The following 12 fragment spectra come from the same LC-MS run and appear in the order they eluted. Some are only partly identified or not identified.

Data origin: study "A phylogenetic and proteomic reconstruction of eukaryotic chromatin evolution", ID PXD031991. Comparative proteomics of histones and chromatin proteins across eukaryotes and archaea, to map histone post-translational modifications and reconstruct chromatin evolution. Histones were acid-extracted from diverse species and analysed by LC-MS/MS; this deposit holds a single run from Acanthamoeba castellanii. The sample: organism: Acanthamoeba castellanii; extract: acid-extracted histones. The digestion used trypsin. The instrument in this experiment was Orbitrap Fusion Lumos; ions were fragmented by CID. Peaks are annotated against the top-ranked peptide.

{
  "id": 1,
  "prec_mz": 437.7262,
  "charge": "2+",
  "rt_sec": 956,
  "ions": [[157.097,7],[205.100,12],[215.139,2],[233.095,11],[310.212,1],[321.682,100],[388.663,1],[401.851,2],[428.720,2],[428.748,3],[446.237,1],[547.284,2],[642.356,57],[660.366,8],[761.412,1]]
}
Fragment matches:
y5	642.356
y5++	321.682
b2	233.095
a2	205.100
prec-H2O++	428.720
Putative IDs: {"TMPK(prop)ADR": "30%", "other": "70%"}

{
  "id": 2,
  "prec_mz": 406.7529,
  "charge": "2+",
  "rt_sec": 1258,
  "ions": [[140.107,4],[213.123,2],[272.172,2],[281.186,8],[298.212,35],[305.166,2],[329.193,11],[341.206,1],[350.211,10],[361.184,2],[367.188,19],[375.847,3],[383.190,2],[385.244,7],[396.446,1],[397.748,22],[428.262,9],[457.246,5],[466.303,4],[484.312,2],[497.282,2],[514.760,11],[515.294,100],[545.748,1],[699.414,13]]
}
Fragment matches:
y2	272.172
y3	329.193
y4	428.262
y5	515.294
y6	699.414
y6++	350.211
b2	298.212
b3	385.244
b4	484.312
y5-H2O	497.282
y6-H2O++	341.206
b2-NH3	281.186
b4-H2O	466.303
prec-H2O++	397.748
Putative IDs: {"IK(prop)SVGPR": "90%"}
Calculated mass: 811.4916 Da | Explained intensity: 81% | Bonds covered: 5 of 6 | Order not fixed by the main ion series: P6-R7

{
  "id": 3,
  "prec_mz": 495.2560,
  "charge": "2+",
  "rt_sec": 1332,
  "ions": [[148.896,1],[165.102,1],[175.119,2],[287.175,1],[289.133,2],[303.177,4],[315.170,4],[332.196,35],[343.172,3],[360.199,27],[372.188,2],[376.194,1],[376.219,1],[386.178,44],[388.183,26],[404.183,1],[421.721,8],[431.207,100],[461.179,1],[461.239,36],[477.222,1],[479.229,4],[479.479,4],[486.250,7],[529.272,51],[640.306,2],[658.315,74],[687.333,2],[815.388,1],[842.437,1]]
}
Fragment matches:
y1	175.119
y3	303.177
y5	529.272
y6	658.315
y7	842.437
y7++	421.721
b2	332.196
b3	461.239
b5	687.333
b7	815.388
y6-H2O	640.306
b2-NH3	315.170
prec-H2O++	486.250
Putative IDs: {"FK(prop)EPEGAR": "90%"}
Calculated mass: 988.4978 Da | Explained intensity: 51% | Bonds covered: 5 of 7 | Order not fixed by the main ion series: P4-E5, G6-A7

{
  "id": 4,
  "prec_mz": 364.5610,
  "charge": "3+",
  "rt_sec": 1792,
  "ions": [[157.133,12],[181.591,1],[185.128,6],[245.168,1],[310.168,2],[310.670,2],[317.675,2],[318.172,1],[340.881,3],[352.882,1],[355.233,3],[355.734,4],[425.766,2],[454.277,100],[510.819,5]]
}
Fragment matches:
y6++	425.766
y7++	454.277
y8++	510.819
y8+++	340.881
b2	185.128
b4	355.233
a2	157.133
Putative IDs: {"ALGLQK(prop)HLR": "80%", "other": "20%"}

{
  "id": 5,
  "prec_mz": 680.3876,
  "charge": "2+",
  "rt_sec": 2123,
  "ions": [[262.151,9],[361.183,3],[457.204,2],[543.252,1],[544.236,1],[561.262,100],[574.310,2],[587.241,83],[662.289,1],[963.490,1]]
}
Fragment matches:
y8	963.490
y9++	574.310
Putative IDs: {"VIK(prop)GDSVK(prop)VM(ox)R": "40%", "other": "60%"}

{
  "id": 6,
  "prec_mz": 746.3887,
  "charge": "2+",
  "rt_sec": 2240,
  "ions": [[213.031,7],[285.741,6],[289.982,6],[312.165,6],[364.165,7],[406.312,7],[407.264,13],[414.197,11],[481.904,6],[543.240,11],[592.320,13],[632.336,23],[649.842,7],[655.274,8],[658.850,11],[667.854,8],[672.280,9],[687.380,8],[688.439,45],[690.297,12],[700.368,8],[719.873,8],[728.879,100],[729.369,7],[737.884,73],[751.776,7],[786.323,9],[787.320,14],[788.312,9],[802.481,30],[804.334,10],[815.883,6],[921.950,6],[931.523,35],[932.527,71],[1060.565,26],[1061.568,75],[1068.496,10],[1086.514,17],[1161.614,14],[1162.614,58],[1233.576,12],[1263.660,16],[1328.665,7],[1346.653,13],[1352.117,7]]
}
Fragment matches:
y3	407.264
y5	688.439
y6	802.481
y7	931.523
y8	1060.565
y9	1161.614
b7	690.297
b8	804.334
b5-H2O	414.197
b6-H2O	543.240
b7-H2O	672.280
b8-H2O	786.323
Putative IDs: {"TGATTEENPK(prop)FLK": "90%"}
Calculated mass: 1490.7617 Da | Explained intensity: 26% | Bonds covered: 6 of 12 | Order not fixed by the main ion series: T1-T4, P9-K10, F11-K13

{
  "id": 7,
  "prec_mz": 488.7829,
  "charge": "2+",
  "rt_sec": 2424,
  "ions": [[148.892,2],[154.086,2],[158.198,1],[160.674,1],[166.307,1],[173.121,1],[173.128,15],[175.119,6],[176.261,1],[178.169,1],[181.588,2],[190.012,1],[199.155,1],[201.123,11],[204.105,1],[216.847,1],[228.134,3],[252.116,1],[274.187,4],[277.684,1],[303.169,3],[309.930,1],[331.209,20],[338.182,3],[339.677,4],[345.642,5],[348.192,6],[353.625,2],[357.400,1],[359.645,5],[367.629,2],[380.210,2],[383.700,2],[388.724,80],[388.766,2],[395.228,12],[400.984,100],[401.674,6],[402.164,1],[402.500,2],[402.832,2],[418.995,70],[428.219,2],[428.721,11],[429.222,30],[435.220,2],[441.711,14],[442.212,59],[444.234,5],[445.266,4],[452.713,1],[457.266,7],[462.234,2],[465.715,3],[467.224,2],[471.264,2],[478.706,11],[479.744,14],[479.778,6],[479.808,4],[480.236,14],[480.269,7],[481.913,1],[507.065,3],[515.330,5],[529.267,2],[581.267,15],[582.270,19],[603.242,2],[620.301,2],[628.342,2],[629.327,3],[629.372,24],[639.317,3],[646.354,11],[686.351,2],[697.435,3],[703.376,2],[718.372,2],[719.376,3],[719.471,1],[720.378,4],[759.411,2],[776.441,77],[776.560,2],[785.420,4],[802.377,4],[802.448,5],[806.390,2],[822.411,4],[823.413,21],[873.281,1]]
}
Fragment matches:
y1	175.119
y2	274.187
y3	331.209
y4	515.330
y5	629.372
y6	776.441
y6++	388.724
y7++	445.266
b2	201.123
b3	348.192
b4	462.234
b5	646.354
b6	703.376
b7	802.448
y6-NH3	759.411
y6-NH3++	380.210
b5-H2O	628.342
b5-NH3	629.327
b6-NH3	686.351
b7-NH3	785.420
a2	173.128
prec-H2O++	479.778
prec-NH3++	480.269
Putative IDs: {"SLFNK(prop)GVR": "90%"}
Calculated mass: 975.5502 Da | Explained intensity: 37% | Bonds covered: 7 of 7 | Order not fixed by the main ion series: none

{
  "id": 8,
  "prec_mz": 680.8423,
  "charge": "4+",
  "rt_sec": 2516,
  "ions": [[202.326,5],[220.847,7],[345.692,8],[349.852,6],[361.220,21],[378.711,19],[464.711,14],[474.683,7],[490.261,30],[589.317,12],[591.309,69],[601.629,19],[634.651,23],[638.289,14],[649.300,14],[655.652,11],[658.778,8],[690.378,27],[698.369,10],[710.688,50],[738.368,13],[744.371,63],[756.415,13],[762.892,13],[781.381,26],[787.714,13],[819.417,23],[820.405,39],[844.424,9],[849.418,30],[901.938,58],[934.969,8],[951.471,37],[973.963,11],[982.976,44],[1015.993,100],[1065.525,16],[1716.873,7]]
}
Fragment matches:
y3	361.220
y4	490.261
y5	591.309
y6	690.378
y6++	345.692
y7	819.417
y17++	982.976
y17+++	655.652
b7	756.415
b7++	378.711
b13++	698.369
b14++	762.892
b15++	844.424
b16++	901.938
b16+++	601.629
b17++	951.471
b17+++	634.651
b18++	1015.993
b19++	1065.525
b19+++	710.688
b20+++	744.371
b23+++	849.418
y17-H2O++	973.963
Putative IDs: {"RGFGGPK(prop)PVEEGKEYDVEVTEVSR": "75%", "other": "25%"}

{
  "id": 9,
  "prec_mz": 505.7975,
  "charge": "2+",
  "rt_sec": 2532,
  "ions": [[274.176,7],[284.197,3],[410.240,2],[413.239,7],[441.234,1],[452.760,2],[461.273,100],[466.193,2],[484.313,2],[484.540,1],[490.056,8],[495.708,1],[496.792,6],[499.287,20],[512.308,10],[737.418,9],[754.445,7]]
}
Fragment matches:
y2	274.176
y4	499.287
b2	284.197
b3	413.239
b4	512.308
b6	737.418
b7++	461.273
b7-NH3++	452.760
a4	484.313
prec-H2O++	496.792
int. PQK(prop)	410.240
Putative IDs: {"VK(prop)EVPQK(prop)A": "85%", "other": "15%"}
Calculated mass: 1009.5808 Da | Explained intensity: 90% | Bonds covered: 5 of 7 | Order not fixed by the main ion series: V1-K2, P5-Q6

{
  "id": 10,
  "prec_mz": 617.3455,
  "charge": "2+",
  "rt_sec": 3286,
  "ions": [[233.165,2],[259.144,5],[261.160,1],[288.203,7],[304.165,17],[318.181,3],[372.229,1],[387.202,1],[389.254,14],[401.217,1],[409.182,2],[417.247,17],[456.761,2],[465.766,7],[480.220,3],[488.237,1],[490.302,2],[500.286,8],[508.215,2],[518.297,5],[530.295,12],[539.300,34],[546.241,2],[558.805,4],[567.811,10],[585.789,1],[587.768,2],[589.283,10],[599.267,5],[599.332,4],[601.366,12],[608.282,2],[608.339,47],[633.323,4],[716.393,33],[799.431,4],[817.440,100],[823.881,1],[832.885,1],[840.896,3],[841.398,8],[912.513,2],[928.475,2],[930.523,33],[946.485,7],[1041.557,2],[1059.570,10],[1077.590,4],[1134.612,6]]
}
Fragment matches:
y2	288.203
y4	601.366
y5	716.393
y7	930.523
y7++	465.766
y8	1077.590
y8++	539.300
y9	1134.612
y9++	567.811
b3	304.165
b4	417.247
b5	518.297
b6	633.323
b7	817.440
b8	946.485
b9	1059.570
y7-H2O	912.513
y7-H2O++	456.761
y9-H2O++	558.805
b5-H2O	500.286
b7-H2O	799.431
b8-H2O	928.475
b9-H2O	1041.557
a4	389.254
a5	490.302
prec-H2O++	608.339
int. FL-CO	233.165
int. FL	261.160
int. GFL	318.181
Putative IDs: {"VGFLTDK(prop)ELR": "30%", "other": "70%"}

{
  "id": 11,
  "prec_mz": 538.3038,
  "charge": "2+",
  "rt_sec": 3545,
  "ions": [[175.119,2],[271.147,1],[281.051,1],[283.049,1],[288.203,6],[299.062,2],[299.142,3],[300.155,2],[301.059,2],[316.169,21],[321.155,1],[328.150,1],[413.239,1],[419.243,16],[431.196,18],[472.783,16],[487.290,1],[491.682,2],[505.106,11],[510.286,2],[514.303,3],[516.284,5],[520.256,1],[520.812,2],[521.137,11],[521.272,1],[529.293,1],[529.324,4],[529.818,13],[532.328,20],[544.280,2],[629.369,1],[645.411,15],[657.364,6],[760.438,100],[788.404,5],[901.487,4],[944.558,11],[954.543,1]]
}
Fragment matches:
y1	175.119
y2	288.203
y3	419.243
y4	532.328
y5	645.411
y6	760.438
y7	944.558
y7++	472.783
b2	316.169
b3	431.196
b4	544.280
b5	657.364
b6	788.404
b7	901.487
b2-NH3	299.142
a4	516.284
a5	629.369
prec-H2O++	529.293
int. K(prop)D	300.155
int. K(prop)DI	413.239
Putative IDs: {"MK(prop)DILMLR": "90%"}
Calculated mass: 1074.5930 Da | Explained intensity: 81% | Bonds covered: 7 of 7 | Order not fixed by the main ion series: none

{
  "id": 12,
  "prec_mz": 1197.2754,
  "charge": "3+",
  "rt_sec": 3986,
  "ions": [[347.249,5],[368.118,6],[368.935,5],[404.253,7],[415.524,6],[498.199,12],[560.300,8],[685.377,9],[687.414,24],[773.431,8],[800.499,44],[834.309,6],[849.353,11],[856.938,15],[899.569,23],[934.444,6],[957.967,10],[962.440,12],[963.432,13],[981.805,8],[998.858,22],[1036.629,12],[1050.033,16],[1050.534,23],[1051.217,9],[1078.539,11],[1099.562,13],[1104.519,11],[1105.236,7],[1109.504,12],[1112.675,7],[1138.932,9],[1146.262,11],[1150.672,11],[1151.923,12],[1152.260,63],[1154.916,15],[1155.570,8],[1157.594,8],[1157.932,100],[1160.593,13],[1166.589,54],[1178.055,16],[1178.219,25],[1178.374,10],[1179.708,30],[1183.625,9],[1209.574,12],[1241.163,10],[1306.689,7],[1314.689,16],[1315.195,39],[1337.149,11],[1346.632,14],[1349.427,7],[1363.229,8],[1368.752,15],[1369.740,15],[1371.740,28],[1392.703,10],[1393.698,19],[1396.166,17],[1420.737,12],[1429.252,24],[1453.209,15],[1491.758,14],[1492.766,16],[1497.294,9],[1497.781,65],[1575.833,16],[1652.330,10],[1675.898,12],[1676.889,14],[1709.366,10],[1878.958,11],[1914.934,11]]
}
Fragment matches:
y10	1160.593
y14++	773.431
y28++	1453.209
b7	685.377
b12	1157.594
b27-H2O++	1306.689
b28-H2O++	1363.229
Putative IDs: {"TVN(deam)LKAGGTNTVADAIISDDSGSIKLSLWGDDINK": "20%", "TVNLKAGGTN(deam)TVADAIISDDSGSIKLSLWGDDINK": "15%", "TVNLKAGGTNTVADAIISDDSGSIKLSLWGDDINK isolated at M+1": "15%", "TVNLKAGGTNTVADAIISDDSGSIKLSLWGDDIN(deam)K": "10%", "other": "40%"}
The 1 Da shift has two readings: isotope or deamidation.